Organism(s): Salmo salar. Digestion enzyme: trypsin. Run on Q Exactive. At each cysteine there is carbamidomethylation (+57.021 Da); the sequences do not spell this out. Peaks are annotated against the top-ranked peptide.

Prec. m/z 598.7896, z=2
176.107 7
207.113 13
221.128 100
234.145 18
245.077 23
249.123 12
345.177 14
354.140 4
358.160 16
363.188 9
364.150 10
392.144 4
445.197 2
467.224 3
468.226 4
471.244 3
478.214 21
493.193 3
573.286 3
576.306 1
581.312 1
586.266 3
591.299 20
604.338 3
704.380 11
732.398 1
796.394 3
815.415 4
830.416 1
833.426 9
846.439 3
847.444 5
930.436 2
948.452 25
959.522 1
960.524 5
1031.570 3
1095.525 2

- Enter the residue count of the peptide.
  10 residues in total.

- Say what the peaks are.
  221.128  a2
948.452  y8
245.077  int DE
478.214  y4
591.299  y5
234.145  y2
358.160  int DEI
345.177  y3-H2O
249.123  b2
704.380  y6
364.150  b3
833.426  y7
363.188  y3
815.415  y7-H2O
392.144  int FDE
471.244  int DEII
493.193  b4
573.286  y5-H2O
930.436  y8-H2O
1095.525  y9

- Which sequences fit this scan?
  TFDEIIDESK
Certainty: high, 99%

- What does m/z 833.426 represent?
  What appears at m/z 833.426 is y7, namely the last 7 residues (EIIDESK), charge 1+.

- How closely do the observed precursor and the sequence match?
  m/z (calc) = 598.7877; error = +3.2 ppm.

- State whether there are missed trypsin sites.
  Zero missed sites.

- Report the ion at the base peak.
  At m/z 221.128: a2, corresponding to the first 2 residues (TF), charge 1+, minus CO.